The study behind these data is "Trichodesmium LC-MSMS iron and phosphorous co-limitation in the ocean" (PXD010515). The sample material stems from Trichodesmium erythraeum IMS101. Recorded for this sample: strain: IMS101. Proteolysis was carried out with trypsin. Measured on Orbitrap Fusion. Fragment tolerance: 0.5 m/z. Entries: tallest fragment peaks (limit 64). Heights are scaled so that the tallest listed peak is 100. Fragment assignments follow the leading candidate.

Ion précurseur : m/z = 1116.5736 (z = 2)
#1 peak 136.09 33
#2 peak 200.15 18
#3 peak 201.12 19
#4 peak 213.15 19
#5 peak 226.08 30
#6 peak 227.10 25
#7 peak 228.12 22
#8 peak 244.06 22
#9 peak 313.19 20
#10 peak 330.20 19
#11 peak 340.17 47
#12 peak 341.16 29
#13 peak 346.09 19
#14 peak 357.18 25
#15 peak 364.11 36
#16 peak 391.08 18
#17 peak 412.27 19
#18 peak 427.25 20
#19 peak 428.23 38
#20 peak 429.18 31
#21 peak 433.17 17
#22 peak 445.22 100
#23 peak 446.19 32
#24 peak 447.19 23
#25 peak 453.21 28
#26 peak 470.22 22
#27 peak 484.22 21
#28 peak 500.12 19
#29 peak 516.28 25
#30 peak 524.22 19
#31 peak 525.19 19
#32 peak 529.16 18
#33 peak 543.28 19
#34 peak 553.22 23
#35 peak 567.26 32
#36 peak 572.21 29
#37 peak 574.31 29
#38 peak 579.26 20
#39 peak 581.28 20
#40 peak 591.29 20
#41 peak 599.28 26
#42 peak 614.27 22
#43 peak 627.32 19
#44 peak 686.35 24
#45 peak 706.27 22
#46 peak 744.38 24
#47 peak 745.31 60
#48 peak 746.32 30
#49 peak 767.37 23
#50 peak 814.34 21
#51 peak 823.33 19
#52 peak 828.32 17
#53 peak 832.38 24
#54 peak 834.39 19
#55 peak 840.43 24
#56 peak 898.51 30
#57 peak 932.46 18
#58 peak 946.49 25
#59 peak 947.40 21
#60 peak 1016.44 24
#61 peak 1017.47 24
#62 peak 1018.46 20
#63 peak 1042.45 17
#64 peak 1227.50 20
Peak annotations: 745.31 [y7] | 832.38 [y8] | 946.49 [y9] | 201.12 [b2] | 364.11 [b3] | 932.46 [b8] | 357.18 [y3-H2O] | 814.34 [y8-H2O] | 346.09 [b3-H2O] | 686.35 [b6-H2O] | 574.31 [b5-NH3 or y5-NH3] | 591.29 [y5 or b5] | 1042.45 [b9-H2O or y10-NH3] | 136.09 [imm(Y)] | 746.32 [y7 13C]
Hits:
* EAYINLIDQLLNSPGSEVEK	very likely, 90%
Mods: none; Formula: C98H158N24O35; Precursor mass error: +0.2 ppm; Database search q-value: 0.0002; Protein's organism: Trichodesmium erythraeum; Measured neutral mass: 2231.133 Da; Order not shown by the fragments: E1-A2, I4-D8, Q9-L11, P14-K20